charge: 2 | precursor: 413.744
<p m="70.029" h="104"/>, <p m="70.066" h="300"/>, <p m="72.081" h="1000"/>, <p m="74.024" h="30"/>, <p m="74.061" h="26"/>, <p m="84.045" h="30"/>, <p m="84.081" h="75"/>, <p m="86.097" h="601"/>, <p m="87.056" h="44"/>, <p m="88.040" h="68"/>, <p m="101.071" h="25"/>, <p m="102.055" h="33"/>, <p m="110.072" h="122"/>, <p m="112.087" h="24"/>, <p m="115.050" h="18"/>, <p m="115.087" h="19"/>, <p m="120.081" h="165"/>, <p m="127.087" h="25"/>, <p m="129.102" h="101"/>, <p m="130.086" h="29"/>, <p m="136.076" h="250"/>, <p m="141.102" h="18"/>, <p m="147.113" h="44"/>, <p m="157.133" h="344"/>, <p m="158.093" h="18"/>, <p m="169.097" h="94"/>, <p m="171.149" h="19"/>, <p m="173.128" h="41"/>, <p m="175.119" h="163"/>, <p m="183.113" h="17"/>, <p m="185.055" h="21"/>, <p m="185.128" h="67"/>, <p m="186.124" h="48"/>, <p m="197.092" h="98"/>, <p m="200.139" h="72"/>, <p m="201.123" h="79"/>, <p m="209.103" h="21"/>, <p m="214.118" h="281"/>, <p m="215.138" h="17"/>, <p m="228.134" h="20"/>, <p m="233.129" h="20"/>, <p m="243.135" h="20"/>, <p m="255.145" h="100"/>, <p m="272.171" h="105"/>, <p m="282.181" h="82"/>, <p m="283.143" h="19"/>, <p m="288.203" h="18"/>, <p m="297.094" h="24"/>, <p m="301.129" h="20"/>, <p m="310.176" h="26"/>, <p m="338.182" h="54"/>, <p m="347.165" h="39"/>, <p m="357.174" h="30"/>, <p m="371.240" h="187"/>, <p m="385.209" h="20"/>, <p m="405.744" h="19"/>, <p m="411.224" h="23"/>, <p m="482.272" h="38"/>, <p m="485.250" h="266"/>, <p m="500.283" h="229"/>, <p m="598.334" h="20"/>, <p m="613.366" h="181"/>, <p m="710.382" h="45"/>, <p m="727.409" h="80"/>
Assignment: VNIEVPR (confidence 99%)
Modified residues: none | Theoretical neutral mass: 825.4709 Da | Matched intensity: 61% | Cleavages seen: 6 of 6 | From protein: Chaperone protein DnaJ (dnaJ, A3DF24) | Residues: 342-348 | Neutral mass: 825.473 Da | Residues whose order the peaks leave open: none
Peak identities:
y1 175.12
y2 272.17
y3 371.24
y4 500.28
y5 613.37
y6 727.41
b2 214.12
y1-NH3 158.09
y2-NH3 255.15
y4-H2O 482.27
y6-NH3 710.38
b2-NH3 197.09
b3-NH3 310.18
a2 186.12
int NI-CO 200.14
int IE-CO 215.14
int NI 228.13
int IE 243.14
int NIE 357.17
immonium P 70.07
immonium V 72.08
immonium E-H2O 84.05
immonium L/I 86.10
immonium N 87.06
immonium E 102.06
immonium R-NH3 112.09

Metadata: Recorded for this sample: organism: SEM1b microbial consortium (Ruminiclostridium thermocellum, Coprothermobacter proteolyticus, Methanothermobacter thermautotrophicus and others); material: cells from culture; medium: spruce cellulose medium; time: 23 h. Digest: trypsin. Measured on Q Exactive (HCD).